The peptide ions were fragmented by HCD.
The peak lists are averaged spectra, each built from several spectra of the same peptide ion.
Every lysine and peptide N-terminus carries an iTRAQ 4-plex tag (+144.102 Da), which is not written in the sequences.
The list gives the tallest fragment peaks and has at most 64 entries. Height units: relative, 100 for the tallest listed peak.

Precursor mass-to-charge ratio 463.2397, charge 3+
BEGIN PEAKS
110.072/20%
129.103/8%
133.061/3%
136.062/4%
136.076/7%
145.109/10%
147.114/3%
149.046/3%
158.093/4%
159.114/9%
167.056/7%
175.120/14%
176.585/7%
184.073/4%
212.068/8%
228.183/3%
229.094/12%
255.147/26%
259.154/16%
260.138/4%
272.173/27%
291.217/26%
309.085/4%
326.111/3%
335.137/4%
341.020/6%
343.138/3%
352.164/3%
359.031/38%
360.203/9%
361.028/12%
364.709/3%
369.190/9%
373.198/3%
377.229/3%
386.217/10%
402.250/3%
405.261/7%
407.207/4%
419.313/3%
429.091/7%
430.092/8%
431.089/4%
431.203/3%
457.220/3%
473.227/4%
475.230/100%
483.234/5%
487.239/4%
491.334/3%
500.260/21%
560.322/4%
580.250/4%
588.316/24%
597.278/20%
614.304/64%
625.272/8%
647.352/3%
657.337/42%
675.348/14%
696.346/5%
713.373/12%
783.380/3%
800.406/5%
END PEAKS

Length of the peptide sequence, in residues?
Number of residues: 11.

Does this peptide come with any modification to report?
No, none to report.

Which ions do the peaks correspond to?
y1 +R (175.120), y2 +P (272.173), y3 +N (386.217), y4 +N (500.260), y5 +N (614.304), y6 +V (713.373), y7 +S (800.406), b1 +N (259.154), b2 +T (360.203), b3 +D (475.230), b4 +L (588.316), b5 +S (675.348), y1-NH3 (158.093), y2-NH3 (255.147), y3-NH3 (369.190), y4-NH3 (483.234), y5-NH3 (597.278), y6-NH3 (696.346), y7-NH3 (783.380), b3-H2O (457.220), b5-H2O (657.337), a4 (560.322), a5 (647.352), internal-NN (229.094), internal-NNN (343.138), tag ion (145.109)

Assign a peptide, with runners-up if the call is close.
NTDLSVNNNPR
Confidence in the match: secure

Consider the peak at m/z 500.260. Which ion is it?
For m/z 500.260, the assignment is y4: the last 4 residues (NNPR), charge 1+.

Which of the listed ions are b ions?
b1, b2, b3, b4 and b5.

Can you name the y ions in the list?
y1, y2, y3, y4, y5, y6 and y7.